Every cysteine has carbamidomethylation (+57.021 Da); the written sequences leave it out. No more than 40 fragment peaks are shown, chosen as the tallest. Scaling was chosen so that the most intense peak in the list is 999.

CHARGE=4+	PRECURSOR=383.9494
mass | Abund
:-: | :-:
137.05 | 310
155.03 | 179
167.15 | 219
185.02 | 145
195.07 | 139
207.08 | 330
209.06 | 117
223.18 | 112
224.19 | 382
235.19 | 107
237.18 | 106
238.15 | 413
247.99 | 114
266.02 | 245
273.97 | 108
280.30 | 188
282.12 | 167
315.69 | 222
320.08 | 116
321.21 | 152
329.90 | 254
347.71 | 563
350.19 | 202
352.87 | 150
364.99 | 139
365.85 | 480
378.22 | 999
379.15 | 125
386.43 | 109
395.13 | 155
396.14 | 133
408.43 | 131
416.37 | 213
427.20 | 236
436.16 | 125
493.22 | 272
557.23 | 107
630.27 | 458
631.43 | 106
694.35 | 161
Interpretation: GR[Label:13C(6)15N(4)]PGPVAGHHQM[Oxidation]PR[Label:13C(6)15N(4)]
ID confidence: 99%
Mods: a heavy SILAC label on R2, oxidation on M12 and a heavy SILAC label on R14
Molecular formula: C51[13C]12H101N17[15N]8O17S
Monoisotopic mass: 1531.7693 Da
Error: -0.5 ppm
Explained intensity: 46%
From protein: Protein transport protein Sec31A (SEC31A, O94979)
Protein positions: 812-825
Neutral mass: 1531.768 Da
Order taken from the database: G1-R2, V6-G8, Q11-M12
Peak assignments: 167.15 y1-H2O | 185.02 y1 | 207.08 b2-NH3 | 224.19 b2 | 238.15 b5^2+ | 282.12 y2 | 321.21 b3 | 347.71 y5^2+ | 350.19 a4 | 378.22 b4 | 379.15 b4 M+1 | 416.37 y6^2+ | 557.23 y4 | 694.35 y5

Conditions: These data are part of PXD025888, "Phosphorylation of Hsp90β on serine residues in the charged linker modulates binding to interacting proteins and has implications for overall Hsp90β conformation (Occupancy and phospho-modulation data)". This one is from Homo sapiens. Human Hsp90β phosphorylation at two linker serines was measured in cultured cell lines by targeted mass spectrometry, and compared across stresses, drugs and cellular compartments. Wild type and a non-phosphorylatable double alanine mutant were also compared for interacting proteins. Spectra from Orbitrap Fusion. MS2 resolution: low (0.5 m/z tolerance).